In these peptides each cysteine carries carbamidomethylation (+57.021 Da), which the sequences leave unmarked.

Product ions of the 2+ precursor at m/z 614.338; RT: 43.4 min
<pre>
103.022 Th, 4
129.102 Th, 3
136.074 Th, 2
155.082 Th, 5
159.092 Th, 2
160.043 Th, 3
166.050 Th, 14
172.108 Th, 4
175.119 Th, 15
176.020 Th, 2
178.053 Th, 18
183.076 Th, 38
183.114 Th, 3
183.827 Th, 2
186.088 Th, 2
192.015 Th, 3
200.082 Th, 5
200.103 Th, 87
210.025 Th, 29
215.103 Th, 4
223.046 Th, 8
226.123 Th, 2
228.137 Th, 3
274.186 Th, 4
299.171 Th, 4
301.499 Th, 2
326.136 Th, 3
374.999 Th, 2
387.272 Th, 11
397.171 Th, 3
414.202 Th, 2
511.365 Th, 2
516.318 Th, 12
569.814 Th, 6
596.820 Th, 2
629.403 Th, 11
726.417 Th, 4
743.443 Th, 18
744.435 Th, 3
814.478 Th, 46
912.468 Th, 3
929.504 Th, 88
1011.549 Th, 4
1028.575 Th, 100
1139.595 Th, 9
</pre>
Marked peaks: y1 +R at 175.119 | y2 +V at 274.186 | y3 +L at 387.272 | y4 +E at 516.318 | y5 +L at 629.403 | y6 +N at 743.443 | y7 +A at 814.478 | y8 +D at 929.504 | y9 +V at 1028.575 | b2 +AQ at 200.103 | b3 +V at 299.171 | b4 +D at 414.202 | y6-NH3 at 726.417 | y8-NH3 at 912.468 | y9-NH3 at 1011.549 | y10-NH3 at 1139.595 | y10-H2O^2 at 569.814 | b2-NH3 at 183.076 | b4-NH3 at 397.171 | a2 at 172.108 | internal AN at 186.088 | internal VD at 215.103 | internal QV at 228.137
Rank 1: AQVDANLELVR [99%]
Modifications: none
Chemical formula: C52H90N16O18
Neutral mass: 1226.661 Da
Stretches of unproven order: A1-Q2

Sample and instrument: Digest: trypsin. MS instrument: Q Exactive | fragmentation: HCD.